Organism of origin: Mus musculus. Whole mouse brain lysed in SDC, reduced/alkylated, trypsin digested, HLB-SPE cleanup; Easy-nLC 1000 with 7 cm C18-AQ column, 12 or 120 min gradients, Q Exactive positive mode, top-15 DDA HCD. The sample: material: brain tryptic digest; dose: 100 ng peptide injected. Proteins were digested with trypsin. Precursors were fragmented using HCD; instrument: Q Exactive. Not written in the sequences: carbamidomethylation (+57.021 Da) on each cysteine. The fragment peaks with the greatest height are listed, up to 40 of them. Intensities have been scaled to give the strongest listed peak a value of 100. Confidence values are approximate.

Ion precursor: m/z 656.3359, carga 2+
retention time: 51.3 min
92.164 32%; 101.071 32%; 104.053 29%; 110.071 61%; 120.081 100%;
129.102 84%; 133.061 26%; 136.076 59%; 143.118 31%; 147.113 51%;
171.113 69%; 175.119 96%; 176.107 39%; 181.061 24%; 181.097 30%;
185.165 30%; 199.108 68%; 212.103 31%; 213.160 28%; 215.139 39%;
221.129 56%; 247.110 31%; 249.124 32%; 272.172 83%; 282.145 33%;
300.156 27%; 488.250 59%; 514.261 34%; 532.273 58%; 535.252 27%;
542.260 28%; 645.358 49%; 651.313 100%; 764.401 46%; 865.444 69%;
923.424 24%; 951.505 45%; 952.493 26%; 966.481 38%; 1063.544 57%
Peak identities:
175.119 → y1+ +R
488.250 → y4+ +PTD
651.313 → y5+ +Y
764.401 → y6+ +I
865.444 → y7+ +T
966.481 → y8+ +T
1063.544 → y9+ +P
532.273 → y9++
249.124 → b2+ +FT
221.129 → a2+
171.113 → int(TP-CO)
181.097 → int(TP-H2O)
199.108 → int(TP)
215.139 → int(TI)
282.145 → int(TPT-H2O)
300.156 → int(TPT)
120.081 → imm. F
136.076 → imm. Y
Peptide: FTPTTIYPTDR, probability 99%
Formula: C60H90N14O19
Calculated mass: 1310.6507 Da
Explained intensity: 55%
Bond coverage: 7 of 10
Protein match: Apical junction component 1 homolog (Ajm1, A2AJA9)
Position in protein: 932-942
Precursor neutral mass: 1310.657 Da